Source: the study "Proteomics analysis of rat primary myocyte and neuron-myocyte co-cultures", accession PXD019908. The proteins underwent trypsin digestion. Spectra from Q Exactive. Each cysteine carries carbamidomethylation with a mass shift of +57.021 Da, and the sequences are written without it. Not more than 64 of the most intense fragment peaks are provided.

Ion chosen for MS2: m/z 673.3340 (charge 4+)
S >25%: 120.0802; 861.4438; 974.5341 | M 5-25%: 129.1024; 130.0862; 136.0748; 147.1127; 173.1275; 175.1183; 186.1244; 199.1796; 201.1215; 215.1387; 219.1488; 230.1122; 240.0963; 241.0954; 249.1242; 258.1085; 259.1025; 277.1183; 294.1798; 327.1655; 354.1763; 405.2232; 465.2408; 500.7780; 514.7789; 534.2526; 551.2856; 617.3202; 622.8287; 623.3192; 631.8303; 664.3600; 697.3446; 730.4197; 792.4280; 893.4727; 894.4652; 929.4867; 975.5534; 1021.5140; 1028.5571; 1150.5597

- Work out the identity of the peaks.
  147.1127: y1+ +K, 294.1798: y2+ +F, 551.2856: y4+ +QE, 664.3600: y5+ +I, 792.4280: y6+ +Q, 893.4727: y7+ +T, 1021.5140: y8+ +Q, 1150.5597: y9+ +E, 929.4867: b9+, 465.2408: b9++, 1028.5571: b10+ +V, 514.7789: b10++, 631.8303: b12++ +FS, 697.3446: b13++ +M, 129.1024: y1-H2O+, 130.0862: y1-NH3+, 534.2526: y4-NH3+, 622.8287: b12-H2O++, 623.3192: b12-NH3++, 230.1122: int(QT), 240.0963: int(EQ-H2O), 249.1242: int(FE-CO), 258.1085: int(EQ), 277.1183: int(FE), 120.0802: imm(F)

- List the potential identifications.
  {"KRLEGGSSNVFSMFEQTQIQEFK": 0.99}